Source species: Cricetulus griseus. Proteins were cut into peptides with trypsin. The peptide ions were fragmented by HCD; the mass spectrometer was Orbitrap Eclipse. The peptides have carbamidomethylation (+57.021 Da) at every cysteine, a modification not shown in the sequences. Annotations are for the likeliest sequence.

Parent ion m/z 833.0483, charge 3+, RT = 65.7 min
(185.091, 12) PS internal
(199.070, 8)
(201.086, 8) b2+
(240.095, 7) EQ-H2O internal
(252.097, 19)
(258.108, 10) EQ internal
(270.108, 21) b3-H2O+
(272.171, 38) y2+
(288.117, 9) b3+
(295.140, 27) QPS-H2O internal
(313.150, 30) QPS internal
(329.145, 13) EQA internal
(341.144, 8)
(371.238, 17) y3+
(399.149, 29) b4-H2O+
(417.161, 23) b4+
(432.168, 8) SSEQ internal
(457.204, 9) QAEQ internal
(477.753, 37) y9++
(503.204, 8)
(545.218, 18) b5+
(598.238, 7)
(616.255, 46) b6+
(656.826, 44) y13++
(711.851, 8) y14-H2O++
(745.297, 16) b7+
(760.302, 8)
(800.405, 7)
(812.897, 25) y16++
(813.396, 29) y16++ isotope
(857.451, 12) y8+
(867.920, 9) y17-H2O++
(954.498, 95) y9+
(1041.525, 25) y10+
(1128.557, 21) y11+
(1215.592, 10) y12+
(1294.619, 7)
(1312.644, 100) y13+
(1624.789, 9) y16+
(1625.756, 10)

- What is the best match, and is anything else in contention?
  [Acetyl]-ASSEQAEQPSQPSSSPGSENVVPR, near certain

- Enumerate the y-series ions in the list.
  y2, y3, y8, y9, y10, y11, y12, y13 and y16.

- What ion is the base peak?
  Assignment for m/z 1312.644: y13+, i.e. the last 13 residues (PSSSPGSENVVPR), charge 1+.